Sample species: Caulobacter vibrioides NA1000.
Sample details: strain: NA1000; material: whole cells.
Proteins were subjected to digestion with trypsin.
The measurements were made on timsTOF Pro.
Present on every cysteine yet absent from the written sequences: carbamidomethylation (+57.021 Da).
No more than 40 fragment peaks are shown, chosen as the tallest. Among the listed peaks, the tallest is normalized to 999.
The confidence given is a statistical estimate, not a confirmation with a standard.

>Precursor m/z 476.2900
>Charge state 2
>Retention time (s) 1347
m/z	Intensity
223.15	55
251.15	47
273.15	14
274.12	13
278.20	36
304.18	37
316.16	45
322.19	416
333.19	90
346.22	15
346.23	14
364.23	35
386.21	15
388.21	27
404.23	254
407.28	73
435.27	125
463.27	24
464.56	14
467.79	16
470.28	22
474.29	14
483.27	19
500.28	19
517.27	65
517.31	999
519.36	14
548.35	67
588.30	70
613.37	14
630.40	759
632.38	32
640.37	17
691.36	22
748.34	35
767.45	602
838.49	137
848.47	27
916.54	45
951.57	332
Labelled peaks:
| m/z | ion |
|---|---|
| 333.19 | y3 +TGR |
| 404.23 | y4 +A |
| 517.31 | y5 +L |
| 630.40 | y6 +I |
| 767.45 | y7 +H |
| 838.49 | y8 +A |
| 322.19 | b3 +LAH |
| 435.27 | b4 +I |
| 548.35 | b5 +L |
| 316.16 | y3-NH3 |
| 386.21 | y4-H2O |
| 500.28 | y5-NH3 |
| 613.37 | y6-NH3 |
| 304.18 | b3-H2O |
| 407.28 | a4 |
| 951.57 | parent |
| 364.23 | int(HIL) |
First choice: LAHILATGR
Estimated probability: 99%
Modified residues: none | Matched intensity: 86% | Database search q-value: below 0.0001 | Protein match: DNA 3'-5' helicase (uvrD, A0A0H3C7U0) | Order taken from the database: T7-R9